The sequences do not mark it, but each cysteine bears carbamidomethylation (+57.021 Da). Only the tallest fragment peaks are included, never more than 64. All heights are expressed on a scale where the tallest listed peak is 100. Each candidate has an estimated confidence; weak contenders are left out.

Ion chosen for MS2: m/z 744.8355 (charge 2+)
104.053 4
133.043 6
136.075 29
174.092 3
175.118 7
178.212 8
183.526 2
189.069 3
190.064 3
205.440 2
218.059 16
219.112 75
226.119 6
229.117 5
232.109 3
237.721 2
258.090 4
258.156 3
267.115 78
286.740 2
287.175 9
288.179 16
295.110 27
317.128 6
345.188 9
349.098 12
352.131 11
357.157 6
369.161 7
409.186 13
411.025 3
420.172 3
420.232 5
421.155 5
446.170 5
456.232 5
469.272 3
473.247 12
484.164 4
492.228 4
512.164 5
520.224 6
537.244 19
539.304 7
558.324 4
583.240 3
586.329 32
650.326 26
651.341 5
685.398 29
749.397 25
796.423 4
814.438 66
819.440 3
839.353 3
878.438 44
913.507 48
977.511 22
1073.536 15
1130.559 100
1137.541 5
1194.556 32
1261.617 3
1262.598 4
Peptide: YMGCVEVLQSM[Oxidation]R
Estimated confidence: high, 99%
Molecular formula: C61H101N17O20S3; Monoisotopic mass: 1487.6571 Da; Intensity explained: 75%; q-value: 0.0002; Order not shown by the fragments: Y1-M2, S10-M11
Fragment assignments:
104.053 4 M immonium
133.043 6 C(cam) immonium
136.075 29 Y immonium
174.092 3 ?
175.118 7 y_1
178.212 8 ?
183.526 2 ?
189.069 3 ?
190.064 3 ?
205.440 2 ?
218.059 16 ?
219.112 75 ?
226.119 6 ?
229.117 5 ?
232.109 3 ?
237.721 2 ?
258.090 4 ?
258.156 3 y_2-CH4SO
267.115 78 a_2
286.740 2 ?
287.175 9 ?
288.179 16 ?
295.110 27 b_2
317.128 6 GCV internal
345.188 9 y_3-CH4SO
349.098 12 MGC internal
352.131 11 b_3
357.157 6 ?
369.161 7 ?
409.186 13 y_3
411.025 3 ?
420.172 3 ?
420.232 5 ?
421.155 5 ?
446.170 5 GCVE internal
456.232 5 ?
469.272 3 ?
473.247 12 y_4-CH4SO
484.164 4 a_4
492.228 4 ?
512.164 5 b_4
520.224 6 y_4-NH3
537.244 19 y_4
539.304 7 ?
558.324 4 ?
583.240 3 ?
586.329 32 y_5-CH4SO
650.326 26 y_5
651.341 5 ?
685.398 29 y_6-CH4SO
749.397 25 y_6
796.423 4 ?
814.438 66 y_7-CH4SO
819.440 3 ?
839.353 3 ?
878.438 44 y_7
913.507 48 y_8-CH4SO
977.511 22 y_8
1073.536 15 y_9-CH4SO
1130.559 100 y_10-CH4SO
1137.541 5 y_9
1194.556 32 y_10
1261.617 3 ?
1262.598 4 ?

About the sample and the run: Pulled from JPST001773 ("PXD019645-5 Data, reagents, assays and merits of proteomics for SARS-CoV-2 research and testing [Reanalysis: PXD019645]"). Digestion: trypsin. Data acquired on Orbitrap Fusion Lumos.